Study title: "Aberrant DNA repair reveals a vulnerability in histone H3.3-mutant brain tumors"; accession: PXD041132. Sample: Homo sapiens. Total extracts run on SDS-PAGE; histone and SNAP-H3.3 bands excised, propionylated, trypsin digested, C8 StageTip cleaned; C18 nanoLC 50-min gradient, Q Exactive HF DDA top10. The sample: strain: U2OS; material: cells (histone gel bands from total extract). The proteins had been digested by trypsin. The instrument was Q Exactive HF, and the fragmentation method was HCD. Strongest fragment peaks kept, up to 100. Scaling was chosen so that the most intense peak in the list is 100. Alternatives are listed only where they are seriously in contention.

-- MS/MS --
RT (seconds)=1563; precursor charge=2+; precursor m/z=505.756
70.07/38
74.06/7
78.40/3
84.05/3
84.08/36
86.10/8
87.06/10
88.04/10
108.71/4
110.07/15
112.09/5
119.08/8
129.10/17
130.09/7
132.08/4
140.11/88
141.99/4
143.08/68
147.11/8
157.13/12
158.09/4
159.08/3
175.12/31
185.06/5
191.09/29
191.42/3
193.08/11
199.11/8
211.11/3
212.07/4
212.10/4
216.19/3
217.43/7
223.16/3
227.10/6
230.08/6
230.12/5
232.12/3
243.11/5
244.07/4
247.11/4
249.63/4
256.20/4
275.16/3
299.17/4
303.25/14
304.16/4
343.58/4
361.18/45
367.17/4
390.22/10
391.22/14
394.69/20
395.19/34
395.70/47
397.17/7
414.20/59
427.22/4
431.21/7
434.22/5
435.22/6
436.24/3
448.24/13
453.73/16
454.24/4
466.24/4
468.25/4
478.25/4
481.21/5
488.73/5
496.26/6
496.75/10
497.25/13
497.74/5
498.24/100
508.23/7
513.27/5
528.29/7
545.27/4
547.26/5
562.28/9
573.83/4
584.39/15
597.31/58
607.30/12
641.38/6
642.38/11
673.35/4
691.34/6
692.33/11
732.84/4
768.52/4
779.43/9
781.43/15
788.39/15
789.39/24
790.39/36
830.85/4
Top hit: DNK(+56.03)VHGER
Confidence: 0.90
Molecular formula: C41H67N15O15
Calculated monoisotopic mass: 1009.4941 Da
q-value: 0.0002
Protein match: Threonine--tRNA ligase 1, cytoplasmic (TARS1, P26639)
Neutral mass: 1009.497 Da
Order not fixed by the main ion series: none
Peak assignments: {"84.05": "imm E-H2O", "87.06": "imm N", "88.04": "a1", "110.07": "imm H", "112.09": "imm R-NH3", "158.09": "y1-NH3", "175.12": "y1", "212.07": "b2-H2O", "230.08": "b2", "249.63": "y4 2+", "304.16": "y2", "361.18": "y3", "391.22": "y6 2+", "397.17": "b3-NH3", "414.20": "b3", "448.24": "y7 2+", "481.21": "y4-NH3", "496.75": "parent-H2O 2+", "497.25": "parent-NH3 2+", "498.24": "y4", "513.27": "b4", "597.31": "y5", "781.43": "y6"}